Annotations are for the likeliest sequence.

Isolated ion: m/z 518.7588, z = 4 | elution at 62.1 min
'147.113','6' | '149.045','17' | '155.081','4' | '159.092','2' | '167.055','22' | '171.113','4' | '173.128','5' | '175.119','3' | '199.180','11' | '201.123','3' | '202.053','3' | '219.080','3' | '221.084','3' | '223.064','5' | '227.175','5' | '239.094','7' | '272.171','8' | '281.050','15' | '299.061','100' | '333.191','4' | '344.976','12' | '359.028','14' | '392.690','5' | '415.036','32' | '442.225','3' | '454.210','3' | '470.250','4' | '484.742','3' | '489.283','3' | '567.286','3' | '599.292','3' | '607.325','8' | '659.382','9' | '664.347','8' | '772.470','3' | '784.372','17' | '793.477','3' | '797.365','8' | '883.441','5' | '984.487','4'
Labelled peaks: 147.113: y(1)+ +K, 333.191: y(2)+ +W, 470.250: y(3)+ +H, 599.292: y(4)+ +E, 784.372: y(6)+ +GQ, 392.690: y(6)++, 883.441: y(7)+ +V, 442.225: y(7)++, 984.487: y(8)+ +T, 219.080: b(2)+ +AM(+15.99), 155.081: b(2)-CH4SO+, 159.092: imm(W)
Best hit: AM(+15.99)DDGVKELLTVGQEHWK
Chance of being right: 0.90
Modifications: oxidation on M2
Chemical formula: C90H142N24O30S
Calculated mass: 2071.0044 Da
Mass error: +0.8 ppm
Source protein: Sorting nexin-9 (SNX9, Q9Y5X1)
Organism: Homo sapiens
Order taken from the database: A1-M2, D3-L10, G13-Q14

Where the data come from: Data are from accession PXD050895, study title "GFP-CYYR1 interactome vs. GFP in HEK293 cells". This one is from Homo sapiens. Conditions of this sample: strain: HEK293; material: cell lysate; extract: GFP-Trap affinity pull-down. Peptides were produced with trypsin as the protease. Instrument: Q Exactive HF-X, HCD.